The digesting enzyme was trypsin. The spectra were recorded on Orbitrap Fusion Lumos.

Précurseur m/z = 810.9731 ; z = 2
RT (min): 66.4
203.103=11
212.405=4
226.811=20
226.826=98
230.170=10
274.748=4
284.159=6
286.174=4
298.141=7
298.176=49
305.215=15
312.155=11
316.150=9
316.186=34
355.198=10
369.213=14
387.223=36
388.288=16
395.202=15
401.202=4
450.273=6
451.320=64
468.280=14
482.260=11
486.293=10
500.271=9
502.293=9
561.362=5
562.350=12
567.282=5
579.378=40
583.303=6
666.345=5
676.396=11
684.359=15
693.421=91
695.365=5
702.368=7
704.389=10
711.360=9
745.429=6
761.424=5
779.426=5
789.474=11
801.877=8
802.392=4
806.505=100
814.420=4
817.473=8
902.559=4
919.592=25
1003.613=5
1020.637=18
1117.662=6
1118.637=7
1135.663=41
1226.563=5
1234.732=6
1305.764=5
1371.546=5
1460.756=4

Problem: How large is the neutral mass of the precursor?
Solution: 1619.932 Da, where the mass equals 2 times (m/z − 1.00728).

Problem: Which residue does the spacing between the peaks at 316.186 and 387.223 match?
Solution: Gap 71.037: alanine (A), residue mass 71.037.

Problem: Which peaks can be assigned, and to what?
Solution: 806.505 is y4 | 693.421 is y3 | 451.320 is y1 | 298.176 is b3-H2O | 1135.663 is y7 | 579.378 is y2 | 387.223 is b4 | 316.186 is b3 | 919.592 is y5 | 1020.637 is y6 | 305.215 is tag ion | 684.359 is b7-H2O | 369.213 is b4-H2O | 468.280 is b5-H2O | 562.350 is y2-NH3 | 203.103 is b2 | 789.474 is y4-NH3 | 676.396 is y3-NH3 | 486.293 is b5 | 316.150 is VDT internal | 702.368 is b7 | 1118.637 is y7-NH3 | 298.141 is VDT-H2O internal | 1234.732 is y8 | 1117.662 is y7-H2O | 583.303 is b6-H2O | 1003.613 is y6-NH3 | 1305.764 is y9 | 286.174 is TIA internal | 902.559 is y5-NH3

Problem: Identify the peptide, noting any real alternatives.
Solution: TTIAVDTIINQK[+304.2071]
Match probability: 90%

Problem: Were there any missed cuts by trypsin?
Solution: No site was missed.

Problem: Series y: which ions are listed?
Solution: y1, y2, y3, y4, y5, y6, y7, y8 and y9.